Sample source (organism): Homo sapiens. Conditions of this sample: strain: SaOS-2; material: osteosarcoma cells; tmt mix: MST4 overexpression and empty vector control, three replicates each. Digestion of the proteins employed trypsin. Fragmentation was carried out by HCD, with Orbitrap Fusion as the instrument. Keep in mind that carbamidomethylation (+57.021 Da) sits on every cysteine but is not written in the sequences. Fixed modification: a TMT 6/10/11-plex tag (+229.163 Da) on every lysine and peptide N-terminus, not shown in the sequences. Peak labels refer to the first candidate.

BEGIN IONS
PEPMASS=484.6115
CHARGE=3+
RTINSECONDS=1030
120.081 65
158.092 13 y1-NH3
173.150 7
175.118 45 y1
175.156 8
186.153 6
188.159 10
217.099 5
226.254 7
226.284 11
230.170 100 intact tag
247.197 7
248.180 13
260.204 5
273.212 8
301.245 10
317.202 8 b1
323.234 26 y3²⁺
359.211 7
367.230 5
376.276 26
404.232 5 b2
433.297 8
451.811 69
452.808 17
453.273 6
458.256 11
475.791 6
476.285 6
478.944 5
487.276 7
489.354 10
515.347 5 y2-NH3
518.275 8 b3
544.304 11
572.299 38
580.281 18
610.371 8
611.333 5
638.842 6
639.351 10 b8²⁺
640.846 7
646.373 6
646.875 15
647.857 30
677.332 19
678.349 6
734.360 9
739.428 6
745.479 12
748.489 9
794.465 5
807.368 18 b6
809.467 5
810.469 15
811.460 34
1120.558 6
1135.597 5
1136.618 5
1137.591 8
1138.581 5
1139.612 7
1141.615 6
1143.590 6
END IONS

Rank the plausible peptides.
SSNSSDLKR
Posterior probability: 95%

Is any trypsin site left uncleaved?
Missed sites: 1, after K8.

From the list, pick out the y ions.
y1 and y3.

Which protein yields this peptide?
Zinc finger Y-chromosomal protein (ZFY, P08048), residues 638 to 646; number of other genes with the same peptide: 1.

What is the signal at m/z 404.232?
Ion: b2. m/z: 404.232. Corresponds to the first 2 residues (SS), charge 1+.